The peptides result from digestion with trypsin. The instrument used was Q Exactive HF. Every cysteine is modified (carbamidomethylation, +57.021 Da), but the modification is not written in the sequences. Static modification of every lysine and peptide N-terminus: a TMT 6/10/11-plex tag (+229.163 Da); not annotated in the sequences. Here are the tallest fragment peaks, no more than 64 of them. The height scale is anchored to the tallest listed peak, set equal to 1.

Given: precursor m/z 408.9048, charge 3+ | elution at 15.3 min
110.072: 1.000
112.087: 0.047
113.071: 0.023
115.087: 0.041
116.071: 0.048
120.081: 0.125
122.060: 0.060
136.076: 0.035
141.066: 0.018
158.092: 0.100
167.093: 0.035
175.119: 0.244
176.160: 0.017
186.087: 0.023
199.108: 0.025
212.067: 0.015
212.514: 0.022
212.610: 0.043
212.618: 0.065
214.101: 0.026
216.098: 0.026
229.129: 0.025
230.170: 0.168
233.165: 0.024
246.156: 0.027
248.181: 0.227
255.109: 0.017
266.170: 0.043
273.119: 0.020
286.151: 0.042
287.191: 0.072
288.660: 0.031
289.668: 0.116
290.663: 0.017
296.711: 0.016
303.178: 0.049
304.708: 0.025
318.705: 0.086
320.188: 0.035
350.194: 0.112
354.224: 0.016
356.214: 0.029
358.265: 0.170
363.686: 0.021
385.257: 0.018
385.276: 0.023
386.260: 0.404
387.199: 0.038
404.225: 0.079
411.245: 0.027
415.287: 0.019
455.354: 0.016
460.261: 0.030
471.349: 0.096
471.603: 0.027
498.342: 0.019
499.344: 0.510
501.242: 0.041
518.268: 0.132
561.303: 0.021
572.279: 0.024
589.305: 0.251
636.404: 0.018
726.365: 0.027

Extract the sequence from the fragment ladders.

Converting the precursor at m/z 408.9048 (3+) to neutral mass gives 1223.693 Da.

y ladder, starting at 19.018 for water plus a proton, read from the C-terminus:
y1 175.119: +156.101 = R
y2 246.156: +71.037 = A
y3 303.178: +57.022 = G
y4 404.225: +101.047 = T
y5 518.268: +114.043 = N
y6 589.305: +71.037 = A
y7 726.365: +137.060 = H
Between the last y ion and the whole peptide (MH+): 498.33 = a gap (could be L/I + R, after taking off the terminal +229.16, in either order)

For the b series, read from the N-terminus and start from a proton (1.007):
b1 287.191: +286.184 = G with the terminal +229.16
b2 386.260: +99.069 = V
b3 499.344: +113.084 = L/I
b4 636.404: +137.060 = H

matched_peptide = GVLHANTGAR; calculated_mass = 1223.694 Da. The mass differences alone cannot distinguish L from I.

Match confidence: 0.99
Peak annotations: 110.072 immonium H, 112.087 immonium R-NH3, 158.092 y1-NH3+, 175.119 y1+, 186.087 internal AN, 216.098 internal NT, 229.129 y2-NH3+, 230.170 tag ion, 246.156 y2+, 255.109 internal NTG-H2O, 273.119 internal NTG, 286.151 y3-NH3+, 287.191 b1+, 303.178 y3+, 318.705 b4++, 354.224 b5++, 358.265 a2+, 363.686 y7++, 386.260 b2+, 387.199 y4-NH3+, 404.225 y4+, 411.245 b6++, 471.349 a3+, 499.344 b3+, 501.242 y5-NH3+, 518.268 y5+, 572.279 y6-NH3+, 589.305 y6+, 636.404 b4+, 726.365 y7+